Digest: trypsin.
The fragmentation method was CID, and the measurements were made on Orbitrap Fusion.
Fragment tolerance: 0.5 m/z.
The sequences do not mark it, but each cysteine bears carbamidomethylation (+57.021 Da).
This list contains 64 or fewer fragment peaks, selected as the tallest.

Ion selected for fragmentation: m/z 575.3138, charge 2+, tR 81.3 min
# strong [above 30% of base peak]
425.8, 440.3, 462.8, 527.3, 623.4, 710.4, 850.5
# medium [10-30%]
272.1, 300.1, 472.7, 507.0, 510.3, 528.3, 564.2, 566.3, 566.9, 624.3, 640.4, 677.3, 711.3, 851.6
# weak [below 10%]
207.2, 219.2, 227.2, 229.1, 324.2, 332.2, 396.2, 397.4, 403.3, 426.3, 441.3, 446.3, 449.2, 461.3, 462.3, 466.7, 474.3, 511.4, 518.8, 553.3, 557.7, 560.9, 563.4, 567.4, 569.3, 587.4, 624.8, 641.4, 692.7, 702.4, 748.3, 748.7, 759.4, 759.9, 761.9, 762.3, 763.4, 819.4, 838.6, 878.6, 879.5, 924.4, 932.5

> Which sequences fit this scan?
(+42.01)-ADAPLLSPAPR [99%]

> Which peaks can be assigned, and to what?
229.1 (b2+) | 272.1 (a3+ or y2+) | 300.1 (b3+) | 425.8 (y8++) | 440.3 (y4+) | 441.3 (y4+ M+1) | 461.3 (y9++) | 510.3 (b5+) | 511.4 (b5+ M+1) | 518.8 (y10++) | 527.3 (y5+) | 528.3 (y5+ M+1) | 566.3 (prec-H2O++) | 623.4 (b6+) | 624.3 (b6+ M+1) | 640.4 (y6+) | 641.4 (y6+ M+1) | 710.4 (b7+) | 711.3 (b7+ M+1) | 850.5 (y8+) | 851.6 (y8+ M+1) | 878.6 (b9+)